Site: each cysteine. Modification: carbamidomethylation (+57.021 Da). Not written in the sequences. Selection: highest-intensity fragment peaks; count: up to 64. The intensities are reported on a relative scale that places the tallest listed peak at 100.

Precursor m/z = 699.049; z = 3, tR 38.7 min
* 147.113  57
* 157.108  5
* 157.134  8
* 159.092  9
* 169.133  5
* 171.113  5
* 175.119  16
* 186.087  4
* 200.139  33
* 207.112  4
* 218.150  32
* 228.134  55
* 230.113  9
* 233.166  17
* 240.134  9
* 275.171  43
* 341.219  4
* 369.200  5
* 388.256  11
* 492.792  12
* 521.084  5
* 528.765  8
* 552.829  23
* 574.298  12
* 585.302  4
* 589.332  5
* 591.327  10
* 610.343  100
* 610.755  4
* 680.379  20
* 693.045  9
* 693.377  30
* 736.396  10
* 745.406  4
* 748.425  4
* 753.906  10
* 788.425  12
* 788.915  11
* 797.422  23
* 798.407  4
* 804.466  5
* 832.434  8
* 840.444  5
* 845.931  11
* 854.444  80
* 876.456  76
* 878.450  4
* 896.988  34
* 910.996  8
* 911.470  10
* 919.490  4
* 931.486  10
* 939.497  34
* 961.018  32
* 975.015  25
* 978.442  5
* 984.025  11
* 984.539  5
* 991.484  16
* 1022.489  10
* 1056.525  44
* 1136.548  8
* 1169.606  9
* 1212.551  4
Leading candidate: RLSYAVADDRLVFSNIGAK - 99%
Modified residues: none
Matched intensity: 71%
Order not shown by the fragments: R1-Y4, V6-D8, L11-V12
What each peak is:
* 147.113  57 <y1>
* 157.108  5 <?>
* 157.134  8 <?>
* 159.092  9 <?>
* 169.133  5 <?>
* 171.113  5 <int AV>
* 175.119  16 <?>
* 186.087  4 <?>
* 200.139  33 <y2-H2O>
* 207.112  4 <?>
* 218.150  32 <y2>
* 228.134  55 <int NI>
* 230.113  9 <?>
* 233.166  17 <?>
* 240.134  9 <?>
* 275.171  43 <y3>
* 341.219  4 <?>
* 369.200  5 <?>
* 388.256  11 <y4>
* 492.792  12 <?>
* 521.084  5 <?>
* 528.765  8 <?>
* 552.829  23 <y10++>
* 574.298  12 <b10++>
* 585.302  4 <?>
* 589.332  5 <y6>
* 591.327  10 <b5>
* 610.343  100 <y11++>
* 610.755  4 <?>
* 680.379  20 <b12++>
* 693.045  9 <precursor-H2O+++>
* 693.377  30 <precursor-NH3+++>
* 736.396  10 <y7>
* 745.406  4 <?>
* 748.425  4 <?>
* 753.906  10 <b13++>
* 788.425  12 <y15++>
* 788.915  11 <b14-NH3++>
* 797.422  23 <b14++>
* 798.407  4 <?>
* 804.466  5 <?>
* 832.434  8 <?>
* 840.444  5 <?>
* 845.931  11 <b15-NH3++>
* 854.444  80 <b15++>
* 876.456  76 <b8>
* 878.450  4 <?>
* 896.988  34 <?>
* 910.996  8 <?>
* 911.470  10 <?>
* 919.490  4 <?>
* 931.486  10 <?>
* 939.497  34 <b17++>
* 961.018  32 <y18-H2O++>
* 975.015  25 <b18++>
* 978.442  5 <?>
* 984.025  11 <?>
* 984.539  5 <?>
* 991.484  16 <b9>
* 1022.489  10 <?>
* 1056.525  44 <?>
* 1136.548  8 <?>
* 1169.606  9 <?>
* 1212.551  4 <?>

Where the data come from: The sample is from Myxococcus xanthus DK 1622. Experimental condition: strain: DK1622 derivative. The proteins had been digested by trypsin. The data come from Q Exactive.